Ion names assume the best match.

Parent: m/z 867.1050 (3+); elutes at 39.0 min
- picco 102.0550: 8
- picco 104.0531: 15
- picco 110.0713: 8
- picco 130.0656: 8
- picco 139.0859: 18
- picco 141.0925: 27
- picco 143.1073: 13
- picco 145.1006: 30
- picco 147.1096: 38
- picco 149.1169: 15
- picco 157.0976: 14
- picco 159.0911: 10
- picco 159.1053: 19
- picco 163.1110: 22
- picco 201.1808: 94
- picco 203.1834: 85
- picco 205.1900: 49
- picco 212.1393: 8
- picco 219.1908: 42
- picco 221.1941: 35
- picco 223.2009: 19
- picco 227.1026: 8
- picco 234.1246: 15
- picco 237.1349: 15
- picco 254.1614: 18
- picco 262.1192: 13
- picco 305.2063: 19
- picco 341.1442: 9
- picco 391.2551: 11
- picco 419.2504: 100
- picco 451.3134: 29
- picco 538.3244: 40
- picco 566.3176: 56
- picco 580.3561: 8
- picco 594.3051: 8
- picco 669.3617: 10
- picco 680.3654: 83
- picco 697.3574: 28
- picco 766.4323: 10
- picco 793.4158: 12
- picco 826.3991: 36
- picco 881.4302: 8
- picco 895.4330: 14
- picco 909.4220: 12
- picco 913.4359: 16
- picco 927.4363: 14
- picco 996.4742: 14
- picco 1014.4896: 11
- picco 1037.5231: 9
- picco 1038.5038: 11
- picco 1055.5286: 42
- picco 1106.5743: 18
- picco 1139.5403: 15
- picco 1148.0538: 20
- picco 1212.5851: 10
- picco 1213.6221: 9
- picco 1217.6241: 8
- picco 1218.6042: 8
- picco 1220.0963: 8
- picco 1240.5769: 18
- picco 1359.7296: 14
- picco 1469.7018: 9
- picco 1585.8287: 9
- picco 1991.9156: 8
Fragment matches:
102.0550: immonium E
104.0531: immonium M
159.0911: immonium W
341.1442: internal-PNE
391.2551: a1
419.2504: b1
451.3134: y1
538.3244: a2
566.3176: b2
580.3561: y2
669.3617: a3
680.3654: y8(2+)
697.3574: b3
766.4323: y3
793.4158: y10(2+)
826.3991: b4
895.4330: b5-H2O
913.4359: b5
996.4742: b6-H2O
1014.4896: b6
1106.5743: y6
1212.5851: a8
1240.5769: b8
1359.7296: y8
1585.8287: y10
Putative peptide: (+304.21)-NFMESTPEPRPNEWEK(+304.21) (prob. 0.99)
Precursor mass error: -2.5 ppm; Residues the ladder does not order: P7-E8, P9-R10, P11-E13

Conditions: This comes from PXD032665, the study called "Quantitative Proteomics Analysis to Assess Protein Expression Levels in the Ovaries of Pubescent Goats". The sample was sourced from Capra hircus. Recorded for this sample: strain: Anhui white goat; material: ovary; itraq mix: prepubertal and pubertal ovaries. The sample was digested using trypsin. These spectra were measured on Q Exactive HF.